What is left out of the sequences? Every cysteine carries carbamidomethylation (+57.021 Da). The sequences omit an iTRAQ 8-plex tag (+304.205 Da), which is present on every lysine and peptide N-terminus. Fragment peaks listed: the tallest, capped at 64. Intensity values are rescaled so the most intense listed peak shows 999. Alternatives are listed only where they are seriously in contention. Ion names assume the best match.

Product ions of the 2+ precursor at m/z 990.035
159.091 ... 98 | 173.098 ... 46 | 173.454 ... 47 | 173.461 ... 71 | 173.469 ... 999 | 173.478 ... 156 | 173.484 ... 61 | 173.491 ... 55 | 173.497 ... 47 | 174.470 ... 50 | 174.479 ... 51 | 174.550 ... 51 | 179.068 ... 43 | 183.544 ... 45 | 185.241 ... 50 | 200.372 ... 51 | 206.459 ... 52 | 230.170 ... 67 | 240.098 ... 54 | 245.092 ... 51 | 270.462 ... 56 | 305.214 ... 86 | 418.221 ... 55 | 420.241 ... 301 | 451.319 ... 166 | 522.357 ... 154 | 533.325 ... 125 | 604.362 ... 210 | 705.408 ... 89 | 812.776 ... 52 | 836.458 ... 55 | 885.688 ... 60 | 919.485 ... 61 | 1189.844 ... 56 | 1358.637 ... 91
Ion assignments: cleaved tag (305.214), b1 (420.241), y1 (451.319), y2 (522.357), b2 (533.325), b3 (604.362), b4 (705.408), b5 (836.458), b6-H2O (919.485), b9 (1358.637)
Potential peptides:
1. DLATMTYEEVAK - confident, 99%
PTMs: only the fixed ones; Theoretical neutral mass: 1978.0543 Da; Explained intensity: 36%; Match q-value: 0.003; From protein: Fatty acid synthase subunit beta (FAS1, P07149); Location: 913-924; Protein's organism: Saccharomyces cerevisiae; Measured neutral mass: 1978.055 Da; Order taken from the database: T6-E9

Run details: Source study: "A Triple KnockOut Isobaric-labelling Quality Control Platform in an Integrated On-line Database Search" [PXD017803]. This sample is of Saccharomyces cerevisiae origin. Proteins were digested with trypsin. Fragmentation | HCD.